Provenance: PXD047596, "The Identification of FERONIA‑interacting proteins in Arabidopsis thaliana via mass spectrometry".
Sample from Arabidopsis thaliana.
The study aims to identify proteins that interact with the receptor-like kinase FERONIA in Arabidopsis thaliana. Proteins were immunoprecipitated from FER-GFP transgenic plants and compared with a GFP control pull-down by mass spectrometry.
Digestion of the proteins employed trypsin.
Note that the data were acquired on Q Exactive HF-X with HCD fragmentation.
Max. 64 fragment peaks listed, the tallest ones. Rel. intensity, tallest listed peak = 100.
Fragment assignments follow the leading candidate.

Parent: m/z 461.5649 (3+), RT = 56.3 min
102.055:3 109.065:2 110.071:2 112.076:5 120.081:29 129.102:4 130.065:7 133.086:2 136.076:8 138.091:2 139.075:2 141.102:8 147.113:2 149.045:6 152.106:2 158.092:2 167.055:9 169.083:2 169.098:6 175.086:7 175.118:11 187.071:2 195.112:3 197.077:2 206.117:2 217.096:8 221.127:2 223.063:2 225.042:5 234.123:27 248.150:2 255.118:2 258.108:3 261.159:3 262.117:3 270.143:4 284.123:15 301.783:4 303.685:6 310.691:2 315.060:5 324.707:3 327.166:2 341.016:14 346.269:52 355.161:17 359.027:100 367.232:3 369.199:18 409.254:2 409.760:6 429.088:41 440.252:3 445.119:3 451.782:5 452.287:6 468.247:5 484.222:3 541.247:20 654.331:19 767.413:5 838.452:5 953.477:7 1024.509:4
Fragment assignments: 110.071 is imm. H; 120.081 is imm. F; 158.092 is y(1)-NH3; 175.118 is y(1); 234.123 is a(2); 258.108 is int(ADA); 262.117 is b(2); 284.123 is int(PAD); 355.161 is int(PADA); 369.199 is y(3); 468.247 is int(PADAI); 484.222 is y(4); 541.247 is y(5); 654.331 is y(6); 767.413 is y(7); 838.452 is y(8); 953.477 is y(9); 1024.509 is y(10)
Proposed peptide: NFPADAILGDGHR (very strong, 99%)
PTMs: none
Molecular formula: C60H91N19O19
Monoisotopic mass: 1381.6739 Da
Precursor error: -0.7 ppm
Matched intensity: 35%
Bonds covered: 10 of 12
From protein: Subtilisin-like protease SBT1.6 (SBT1.6, O49607)
Position in protein: 337-349
Species: Arabidopsis thaliana
Observed mass: 1381.673 Da
Order not fixed by the main ion series: N1-F2, G11-H12